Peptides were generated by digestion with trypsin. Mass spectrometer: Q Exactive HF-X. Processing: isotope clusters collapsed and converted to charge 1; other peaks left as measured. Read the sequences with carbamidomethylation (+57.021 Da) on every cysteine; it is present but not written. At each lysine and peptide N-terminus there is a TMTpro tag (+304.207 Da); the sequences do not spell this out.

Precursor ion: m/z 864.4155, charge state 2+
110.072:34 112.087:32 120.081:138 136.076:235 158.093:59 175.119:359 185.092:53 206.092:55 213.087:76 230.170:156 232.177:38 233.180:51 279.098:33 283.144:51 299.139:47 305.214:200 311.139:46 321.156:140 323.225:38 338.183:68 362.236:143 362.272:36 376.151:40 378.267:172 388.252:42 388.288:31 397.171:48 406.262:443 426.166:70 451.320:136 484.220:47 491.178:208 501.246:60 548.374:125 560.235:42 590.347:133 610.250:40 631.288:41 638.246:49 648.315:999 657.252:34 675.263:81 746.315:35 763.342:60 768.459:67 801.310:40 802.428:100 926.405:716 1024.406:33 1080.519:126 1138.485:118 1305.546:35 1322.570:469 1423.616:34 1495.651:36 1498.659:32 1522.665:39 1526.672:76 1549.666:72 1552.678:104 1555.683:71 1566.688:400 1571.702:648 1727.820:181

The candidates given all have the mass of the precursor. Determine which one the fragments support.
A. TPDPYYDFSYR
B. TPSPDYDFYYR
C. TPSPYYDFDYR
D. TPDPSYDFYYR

B (TPSPDYDFYYR).

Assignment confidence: 0.99
Identified fragments: y4+ 648.315 | y6+ 926.405 | y10+ 1322.570 | b1+ 406.262 | y1+ 175.119 | Imm-Y 136.076 | internal PDYD 491.178 | whole tag 305.214 | p+ 1727.820 | a1+ 378.267 | y2-NH3+ 321.156 | Imm-F 120.081 | b3+ 590.347 | b7+ 1080.519 | y8+ 1138.485 | b5+ 802.428 | internal PSPDYD 675.263 | internal PD 213.087 | internal YDF 426.166 | y2+ 338.183 | y5+ 763.342 | y3+ 501.246 | y1-NH3+ 158.093 | internal PS 185.092 | internal FY-CO 283.144 | internal PDYDF 638.246 | internal PSPD 397.171 | y3-NH3+ 484.220 | internal FY 311.139 | internal PSPDY 560.235 | y4-NH3+ 631.288 | internal PDY 376.151 | internal PDYDFY 801.310 | y10-NH3+ 1305.546 | y5-NH3+ 746.315 | y7-NH3+ 1024.406 | internal DY 279.098 | Imm-R-NH3 112.087